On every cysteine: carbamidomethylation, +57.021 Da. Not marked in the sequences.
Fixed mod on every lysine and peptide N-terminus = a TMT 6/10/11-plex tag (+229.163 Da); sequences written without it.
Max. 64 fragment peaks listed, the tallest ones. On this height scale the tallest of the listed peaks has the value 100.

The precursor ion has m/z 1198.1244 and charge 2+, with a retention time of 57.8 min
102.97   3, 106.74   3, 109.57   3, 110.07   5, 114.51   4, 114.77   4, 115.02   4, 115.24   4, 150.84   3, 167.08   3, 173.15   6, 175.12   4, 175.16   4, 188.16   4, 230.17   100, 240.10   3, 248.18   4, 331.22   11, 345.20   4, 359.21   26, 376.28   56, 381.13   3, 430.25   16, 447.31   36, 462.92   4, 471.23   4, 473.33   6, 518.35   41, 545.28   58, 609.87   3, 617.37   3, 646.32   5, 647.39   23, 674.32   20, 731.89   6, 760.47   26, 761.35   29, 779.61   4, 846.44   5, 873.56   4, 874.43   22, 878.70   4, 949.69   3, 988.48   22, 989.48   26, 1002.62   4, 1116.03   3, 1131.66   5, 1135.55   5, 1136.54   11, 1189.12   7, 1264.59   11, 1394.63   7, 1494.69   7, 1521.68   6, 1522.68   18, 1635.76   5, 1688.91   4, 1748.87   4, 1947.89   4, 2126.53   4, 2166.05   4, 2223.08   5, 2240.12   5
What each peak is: 376.28 y1, 447.31 y2, 518.35 y3, 647.39 y4, 760.47 y5, 873.56 y6, 1131.66 y8, 359.21 b1, 430.25 b2, 545.28 b3, 674.32 b4, 761.35 b5, 874.43 b6, 988.48 b7, 1135.55 b8, 1264.59 b9, 1522.68 b11, 1635.76 b12, 331.22 a1, 646.32 a4, 846.44 a6, 1189.12 precursor-H2O++, 230.17 tag ion, 989.48 b7 isotope
Rank 1: EADESLNFEEQ(deam)ILEAAK - 95%
Molecular formula: C99[13C]8H169N21[15N]2O38 | Theoretical neutral mass: 2394.2208 Da | Precursor mass error: +5.6 ppm | Explained intensity: 77% | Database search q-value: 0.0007

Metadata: Derived from Rattus norvegicus. Thermal proteome profiling is applied to tissues from animals dosed with the histone deacetylase inhibitor panobinostat, and to whole blood, to map proteome-wide thermal stability and organ-specific target and off-target engagement. Samples heated across a temperature range are multiplexed with TMT10 labels, so each run holds several temperature points. Enzyme used for proteolysis: trypsin. Spectra were recorded on Q Exactive using HCD fragmentation.